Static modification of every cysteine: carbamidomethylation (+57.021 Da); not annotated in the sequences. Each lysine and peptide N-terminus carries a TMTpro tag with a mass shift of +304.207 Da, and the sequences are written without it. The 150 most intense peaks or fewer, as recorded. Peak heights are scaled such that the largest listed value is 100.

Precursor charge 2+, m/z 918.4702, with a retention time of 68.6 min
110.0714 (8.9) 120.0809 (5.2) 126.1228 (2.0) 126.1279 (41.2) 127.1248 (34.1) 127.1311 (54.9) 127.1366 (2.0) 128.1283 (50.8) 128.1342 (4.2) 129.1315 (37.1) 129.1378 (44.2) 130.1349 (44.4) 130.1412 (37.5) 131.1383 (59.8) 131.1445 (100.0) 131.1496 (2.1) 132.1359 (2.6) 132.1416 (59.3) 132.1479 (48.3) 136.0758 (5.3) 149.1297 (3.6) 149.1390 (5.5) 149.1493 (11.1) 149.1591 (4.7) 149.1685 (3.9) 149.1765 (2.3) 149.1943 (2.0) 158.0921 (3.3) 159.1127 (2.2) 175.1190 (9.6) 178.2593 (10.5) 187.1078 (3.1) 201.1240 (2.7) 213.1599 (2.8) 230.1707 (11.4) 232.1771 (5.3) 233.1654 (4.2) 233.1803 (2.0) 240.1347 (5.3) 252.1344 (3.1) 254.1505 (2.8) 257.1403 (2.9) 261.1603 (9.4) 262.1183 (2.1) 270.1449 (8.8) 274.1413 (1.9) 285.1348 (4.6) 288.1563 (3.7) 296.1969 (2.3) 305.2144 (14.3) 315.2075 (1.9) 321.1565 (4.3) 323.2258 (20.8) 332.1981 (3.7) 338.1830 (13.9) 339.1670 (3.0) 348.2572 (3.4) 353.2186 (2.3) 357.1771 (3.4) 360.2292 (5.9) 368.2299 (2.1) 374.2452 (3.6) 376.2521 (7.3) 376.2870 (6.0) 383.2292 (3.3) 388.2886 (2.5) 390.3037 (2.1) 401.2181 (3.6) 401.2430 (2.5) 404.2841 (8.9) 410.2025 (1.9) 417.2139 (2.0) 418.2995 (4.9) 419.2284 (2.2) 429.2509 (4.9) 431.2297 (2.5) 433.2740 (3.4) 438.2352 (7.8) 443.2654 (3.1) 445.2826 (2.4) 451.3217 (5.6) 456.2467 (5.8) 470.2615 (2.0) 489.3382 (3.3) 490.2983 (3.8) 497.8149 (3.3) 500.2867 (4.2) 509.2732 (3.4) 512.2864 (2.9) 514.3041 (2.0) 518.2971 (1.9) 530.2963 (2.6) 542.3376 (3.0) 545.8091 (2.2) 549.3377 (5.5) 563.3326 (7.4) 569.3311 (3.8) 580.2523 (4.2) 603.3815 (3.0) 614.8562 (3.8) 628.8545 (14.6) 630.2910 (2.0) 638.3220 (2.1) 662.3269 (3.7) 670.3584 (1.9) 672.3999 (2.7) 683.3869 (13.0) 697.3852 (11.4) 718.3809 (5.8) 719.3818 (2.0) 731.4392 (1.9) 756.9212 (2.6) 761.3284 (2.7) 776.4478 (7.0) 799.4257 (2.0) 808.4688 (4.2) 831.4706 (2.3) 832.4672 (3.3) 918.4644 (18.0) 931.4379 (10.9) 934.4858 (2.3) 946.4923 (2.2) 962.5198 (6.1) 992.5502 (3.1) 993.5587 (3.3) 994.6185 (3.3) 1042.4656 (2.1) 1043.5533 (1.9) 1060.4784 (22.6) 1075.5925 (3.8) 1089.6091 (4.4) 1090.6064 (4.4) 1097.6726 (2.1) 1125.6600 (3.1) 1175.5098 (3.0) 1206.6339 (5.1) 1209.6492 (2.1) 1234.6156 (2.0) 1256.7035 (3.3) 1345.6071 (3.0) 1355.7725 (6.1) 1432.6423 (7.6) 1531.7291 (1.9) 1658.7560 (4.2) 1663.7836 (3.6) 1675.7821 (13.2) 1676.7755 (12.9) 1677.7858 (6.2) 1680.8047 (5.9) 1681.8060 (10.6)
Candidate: VSGLDEGLMYEYR (prob. 90%)
Mods: only the fixed ones; Formula: C75[13C]7H127N17[15N]2O26S; Cleavages seen: 10 of 12; Stretches of unproven order: G3-L4, Y10-E11
Peak labels:
m/z 126.1228: reporter
m/z 126.1279: reporter
m/z 127.1248: reporter
m/z 127.1311: reporter
m/z 127.1366: reporter
m/z 128.1283: reporter
m/z 128.1342: reporter
m/z 129.1315: reporter
m/z 129.1378: reporter
m/z 130.1349: reporter
m/z 130.1412: reporter
m/z 131.1383: reporter
m/z 131.1445: reporter
m/z 131.1496: reporter
m/z 132.1359: reporter
m/z 132.1416: reporter
m/z 132.1479: reporter
m/z 136.0758: imm(Y)
m/z 158.0921: y1-NH3
m/z 175.1190: y1
m/z 305.2144: tag ion
m/z 321.1565: y2-NH3
m/z 338.1830: y2
m/z 376.2870: a1
m/z 404.2841: b1
m/z 630.2910: y4
m/z 761.3284: y5
m/z 776.4478: b5
m/z 918.4644: precursor++
m/z 931.4379: y7
m/z 962.5198: b7
m/z 1042.4656: y8-H2O
m/z 1060.4784: y8
m/z 1075.5925: b8
m/z 1175.5098: y9
m/z 1206.6339: b9
m/z 1345.6071: y11
m/z 1432.6423: y12

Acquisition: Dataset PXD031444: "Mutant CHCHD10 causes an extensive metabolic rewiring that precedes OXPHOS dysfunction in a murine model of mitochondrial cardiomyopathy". The analysed material came from Mus musculus. Conditions of this sample: material: heart. The proteins were cleaved with trypsin. Fragmentation was carried out by HCD, with Orbitrap Fusion Lumos as the instrument.